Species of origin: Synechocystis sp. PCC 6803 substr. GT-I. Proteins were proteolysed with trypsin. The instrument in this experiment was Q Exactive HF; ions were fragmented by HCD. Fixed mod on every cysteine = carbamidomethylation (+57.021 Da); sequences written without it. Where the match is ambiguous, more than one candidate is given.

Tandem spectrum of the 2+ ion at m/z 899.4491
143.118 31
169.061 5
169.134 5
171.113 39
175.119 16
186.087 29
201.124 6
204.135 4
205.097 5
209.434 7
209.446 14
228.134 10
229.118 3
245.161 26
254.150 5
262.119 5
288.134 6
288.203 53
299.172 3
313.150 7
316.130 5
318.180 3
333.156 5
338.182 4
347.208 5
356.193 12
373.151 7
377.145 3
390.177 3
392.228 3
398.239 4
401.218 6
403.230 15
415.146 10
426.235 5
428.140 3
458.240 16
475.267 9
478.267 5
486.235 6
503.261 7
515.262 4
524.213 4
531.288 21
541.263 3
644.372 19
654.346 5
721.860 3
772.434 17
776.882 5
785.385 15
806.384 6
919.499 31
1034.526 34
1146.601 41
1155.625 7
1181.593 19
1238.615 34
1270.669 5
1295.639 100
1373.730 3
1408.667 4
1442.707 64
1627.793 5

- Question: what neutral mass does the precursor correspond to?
  The m/z less the proton mass (1.00728), all multiplied by 2, is 1796.884 Da.

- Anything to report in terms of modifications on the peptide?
  No reportable modification.

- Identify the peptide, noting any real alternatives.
  GLGQFGGFDFQLQDLR 99%

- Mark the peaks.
  1295.639 → y11
1442.707 → y12
288.203 → y2
171.113 → b2
1238.615 → y10
1034.526 → y8
143.118 → a2
919.499 → y7
186.087 → int GQ
531.288 → y4
644.372 → y5
1181.593 → y9
772.434 → y6
175.119 → y1
403.230 → y3
356.193 → b4
228.134 → b3
475.267 → a5
503.261 → b5
201.124 → int DL-CO
486.235 → b5-NH3
333.156 → int GQF
262.119 → int FGG
205.097 → int FG
1627.793 → y14
776.882 → y13-H2O++
338.182 → b4-H2O
377.145 → int GGFD
299.172 → int LGQ
721.860 → y12++
229.118 → int DL
390.177 → int GQFG

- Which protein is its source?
  Cation or drug efflux system protein (slr2131, P73998), residues 671 to 686.